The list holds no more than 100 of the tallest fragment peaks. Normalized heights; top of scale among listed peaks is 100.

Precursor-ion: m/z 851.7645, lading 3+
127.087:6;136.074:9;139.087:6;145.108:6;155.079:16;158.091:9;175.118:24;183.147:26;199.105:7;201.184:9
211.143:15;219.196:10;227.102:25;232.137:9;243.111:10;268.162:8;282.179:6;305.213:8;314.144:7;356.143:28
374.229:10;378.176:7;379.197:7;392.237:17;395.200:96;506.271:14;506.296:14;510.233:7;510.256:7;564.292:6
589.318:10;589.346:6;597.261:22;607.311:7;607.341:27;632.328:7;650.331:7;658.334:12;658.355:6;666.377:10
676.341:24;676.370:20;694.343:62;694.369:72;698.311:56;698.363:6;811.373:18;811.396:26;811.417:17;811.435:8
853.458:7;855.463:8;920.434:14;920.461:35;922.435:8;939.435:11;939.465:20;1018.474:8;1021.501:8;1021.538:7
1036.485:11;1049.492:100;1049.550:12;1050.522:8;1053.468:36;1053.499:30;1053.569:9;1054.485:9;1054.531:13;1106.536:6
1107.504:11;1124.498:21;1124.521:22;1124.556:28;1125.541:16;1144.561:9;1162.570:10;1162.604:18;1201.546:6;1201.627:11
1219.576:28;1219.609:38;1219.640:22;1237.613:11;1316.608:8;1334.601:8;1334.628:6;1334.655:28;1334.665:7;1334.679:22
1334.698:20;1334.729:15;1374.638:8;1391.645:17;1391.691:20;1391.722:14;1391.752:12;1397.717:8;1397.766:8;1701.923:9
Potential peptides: {"(+304.21)-SNTSPEELGPLANQLTSDYGR": "99%"}
Modifications: an iTRAQ 8-plex tag on the N-terminus
Molecular formula: C101[13C]7H173N30[15N]O40
Theoretical neutral mass: 2552.2661 Da
Intensity explained: 54%
Backbone bonds with an ion: 18 of 20
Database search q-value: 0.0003
Protein: Talin 1 (TLN1, A0ABI7X3Y4)
Observed mass: 2552.272 Da
Residues whose order the peaks leave open: S1-N2, P5-E6
Marked peaks:
immonium Y: 136.07
y1-NH3: 158.09
y1: 175.12
int PL-CO: 183.15
int PL: 211.14
int PE: 227.10
y2: 232.14
int NQ: 243.11
int PLA: 282.18
intact tag: 305.21
int ANQ: 314.14
int PEE: 356.14
y3-NH3: 378.18
y3: 395.20
b2: 506.30
y4: 510.23
b3-H2O: 589.32
y5: 597.26
b3: 607.34
a4: 666.38
b4-H2O: 676.37
b4: 694.37
y6: 698.31
y7: 811.40
b6: 920.46
y8-NH3: 922.44
y8: 939.47
y9-NH3: 1036.49
b7: 1049.49
y9: 1053.50
y10-H2O: 1106.54
y10-NH3: 1107.50
y10: 1124.52
b8-H2O: 1144.56
b8: 1162.60
b9: 1219.61
y11: 1237.61
y12: 1334.67
y13-NH3: 1374.64
y13: 1391.69

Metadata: Sample source (organism): Felis catus. Sample conditions: time: 7 days post-infection. Digested with trypsin. Instrument of acquisition: TripleTOF 5600.